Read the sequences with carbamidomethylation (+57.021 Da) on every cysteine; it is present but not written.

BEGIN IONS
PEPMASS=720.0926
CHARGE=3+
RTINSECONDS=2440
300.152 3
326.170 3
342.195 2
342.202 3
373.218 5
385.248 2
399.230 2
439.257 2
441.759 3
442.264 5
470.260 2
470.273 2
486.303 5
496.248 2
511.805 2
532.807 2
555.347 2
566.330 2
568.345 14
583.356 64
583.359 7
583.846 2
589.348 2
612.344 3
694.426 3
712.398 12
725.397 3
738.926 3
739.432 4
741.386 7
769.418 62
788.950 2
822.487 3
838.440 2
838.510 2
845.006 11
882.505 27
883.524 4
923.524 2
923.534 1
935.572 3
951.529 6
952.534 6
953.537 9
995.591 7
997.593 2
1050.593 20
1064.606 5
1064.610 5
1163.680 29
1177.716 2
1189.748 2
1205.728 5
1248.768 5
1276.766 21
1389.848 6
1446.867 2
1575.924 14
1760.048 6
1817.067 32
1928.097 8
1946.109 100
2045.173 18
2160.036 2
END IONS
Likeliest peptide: IVEGAIVRDPILIGEPITPR (firm, 99%)
Mods: none
Elemental formula: C98H168N26O28
From protein: Pilus assembly protein CpaB (cpaB, A0A0H3CC71)
Protein's organism: Caulobacter vibrioides
Neutral mass: 2157.256 Da
Order not fixed by the main ion series: I6-V7, T18-R20
Peak annotations:
1946.109,y18
769.418,y7
1817.067,y17
1163.680,b11
882.505,y8
1276.766,b12
1050.593,b10
2045.173,y19
1575.924,b15
712.398,y6
845.006,y15²⁺
953.537,b9
1928.097,y18-H2O
995.591,y9
1760.048,y16
1389.848,b13
1205.728,y11
1248.768,a12
373.218,y3
442.264,a5
486.303,y4
739.432,y13²⁺+i
326.170,int DPI
342.202,b3
441.759,y8²⁺
738.926,y13²⁺
470.260,b5
566.330,y5-NH3
1446.867,b14
439.257,int DPIL
838.510,b8

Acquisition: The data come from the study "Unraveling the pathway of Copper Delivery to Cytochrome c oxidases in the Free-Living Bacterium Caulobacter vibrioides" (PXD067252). Taxonomy: Caulobacter vibrioides NA1000. Recorded for this sample: strain: NA1000; material: whole cells. Digested with trypsin. Recorded on timsTOF Pro.